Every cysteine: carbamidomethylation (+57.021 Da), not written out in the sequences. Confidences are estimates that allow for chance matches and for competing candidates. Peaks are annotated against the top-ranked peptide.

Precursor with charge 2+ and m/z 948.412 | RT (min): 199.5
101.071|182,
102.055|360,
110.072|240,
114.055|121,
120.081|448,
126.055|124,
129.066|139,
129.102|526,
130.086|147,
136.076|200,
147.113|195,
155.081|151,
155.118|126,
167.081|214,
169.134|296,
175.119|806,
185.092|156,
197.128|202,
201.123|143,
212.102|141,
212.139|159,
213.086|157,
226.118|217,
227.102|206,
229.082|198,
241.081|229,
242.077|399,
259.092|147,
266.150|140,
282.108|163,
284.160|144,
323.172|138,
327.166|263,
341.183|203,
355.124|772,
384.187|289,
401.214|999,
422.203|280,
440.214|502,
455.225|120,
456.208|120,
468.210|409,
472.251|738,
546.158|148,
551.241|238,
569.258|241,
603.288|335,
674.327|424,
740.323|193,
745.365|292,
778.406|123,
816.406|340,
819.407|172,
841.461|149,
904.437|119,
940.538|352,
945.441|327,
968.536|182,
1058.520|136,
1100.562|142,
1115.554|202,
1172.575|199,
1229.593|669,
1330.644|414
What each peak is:
m/z 175.119: y1
m/z 401.214: y3
m/z 472.251: y4
m/z 603.288: y5
m/z 674.327: y6
m/z 745.365: y7
m/z 816.406: y8
m/z 945.441: y9
m/z 1058.520: y10
m/z 1115.554: y11
m/z 1172.575: y12
m/z 1229.593: y13
m/z 1330.644: y14
m/z 114.055: b1
m/z 229.082: b2
m/z 384.187: y3-NH3
m/z 455.225: y4-NH3
m/z 355.124: b4-H3PO4
m/z 468.210: b5-H3PO4
m/z 569.258: b6-H3PO4
m/z 740.323: b9-H3PO4
m/z 227.102: int. PE
m/z 102.055: Imm-E
Peptide: (+42.01)-ADGS(+79.97)LTGGGLEAAAMAPER
How sure: 99%
From protein: SHC SH2 domain-binding protein 1 (SHCBP1, Q8NEM2); Order not shown by the fragments: G3-L5, P17-E18

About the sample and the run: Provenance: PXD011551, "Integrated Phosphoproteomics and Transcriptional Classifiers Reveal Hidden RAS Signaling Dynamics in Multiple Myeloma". Species: Homo sapiens. Digest: trypsin. The instrument was Q Exactive Plus, and the fragmentation method was HCD.